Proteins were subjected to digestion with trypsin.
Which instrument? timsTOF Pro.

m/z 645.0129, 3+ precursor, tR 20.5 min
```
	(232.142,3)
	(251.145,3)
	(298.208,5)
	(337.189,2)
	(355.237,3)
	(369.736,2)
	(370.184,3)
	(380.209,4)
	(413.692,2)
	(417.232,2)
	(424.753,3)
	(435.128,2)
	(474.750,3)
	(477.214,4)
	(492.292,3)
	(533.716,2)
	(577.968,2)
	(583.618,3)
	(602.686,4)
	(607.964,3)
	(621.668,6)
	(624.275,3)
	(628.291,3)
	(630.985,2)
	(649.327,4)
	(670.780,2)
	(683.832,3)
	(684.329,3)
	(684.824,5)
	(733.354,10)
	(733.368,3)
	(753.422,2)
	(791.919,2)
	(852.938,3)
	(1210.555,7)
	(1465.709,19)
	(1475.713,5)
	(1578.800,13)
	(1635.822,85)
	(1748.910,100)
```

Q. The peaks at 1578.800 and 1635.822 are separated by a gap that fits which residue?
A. Gap 57.022: glycine (G), residue mass 57.021.

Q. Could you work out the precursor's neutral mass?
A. 1932.017 Da = 3 × (m/z − 1.00728).

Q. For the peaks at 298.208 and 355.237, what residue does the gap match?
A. Observed difference: 57.029. Matching residue: glycine (G). Residue mass: 57.021.

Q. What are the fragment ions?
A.
- y2, 232.142
- y4, 492.292
- y6(2+), 370.184
- y7(2+), 413.692
- y11, 1210.555
- y12(2+), 683.832
- y13, 1465.709
- y13(2+), 733.368
- y14, 1578.800
- y15, 1635.822
- y16, 1748.910
- b3, 298.208
- b4, 355.237
- y12(2+) isotope, 684.329

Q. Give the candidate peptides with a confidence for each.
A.
- ALLGLVRPTEGSC[+57.0215]SIFGR | very high

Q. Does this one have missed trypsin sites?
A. The peptide contains none.

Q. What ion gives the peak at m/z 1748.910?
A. The peak at m/z 1748.910 belongs to y16, i.e. the last 16 residues (LGLVRPTEGSCSIFGR), charge 1+.

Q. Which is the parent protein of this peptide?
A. ABC transporter related (Amuc_1760, B2UMM2), residues 57 to 74.